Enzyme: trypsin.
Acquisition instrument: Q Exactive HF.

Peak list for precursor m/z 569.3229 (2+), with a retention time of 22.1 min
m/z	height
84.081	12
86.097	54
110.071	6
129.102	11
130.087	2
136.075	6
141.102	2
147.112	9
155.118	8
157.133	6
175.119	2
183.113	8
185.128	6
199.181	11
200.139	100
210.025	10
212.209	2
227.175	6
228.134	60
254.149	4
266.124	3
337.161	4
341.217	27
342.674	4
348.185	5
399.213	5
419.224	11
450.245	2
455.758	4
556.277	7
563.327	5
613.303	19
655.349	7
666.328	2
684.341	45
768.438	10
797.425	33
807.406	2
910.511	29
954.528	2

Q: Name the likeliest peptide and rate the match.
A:
* NILIAGHAGSGK: secure

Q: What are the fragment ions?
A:
y1	147.112
y4	348.185
y5	419.224
y6	556.277
y7	613.303
y8	684.341
y8 2+	342.674
y9	797.425
y9 2+	399.213
y10	910.511
y10 2+	455.758
b2	228.134
b3	341.217
y1-H2O	129.102
y1-NH3	130.087
y8-H2O	666.328
a2	200.139
int. IA-CO	157.133
int. IA	185.128
int. IL-CO	199.181
int. IL	227.175
int. AGH	266.124
int. AGHA	337.161
imm(K-NH3)	84.081
imm(L/I)	86.097
imm(H)	110.071

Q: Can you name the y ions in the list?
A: y1, y4, y5, y6, y7, y8, y9 and y10.

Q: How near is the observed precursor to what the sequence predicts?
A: m/z (calc) = 569.3224; error = +0.9 ppm.

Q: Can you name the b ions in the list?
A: b2 and b3.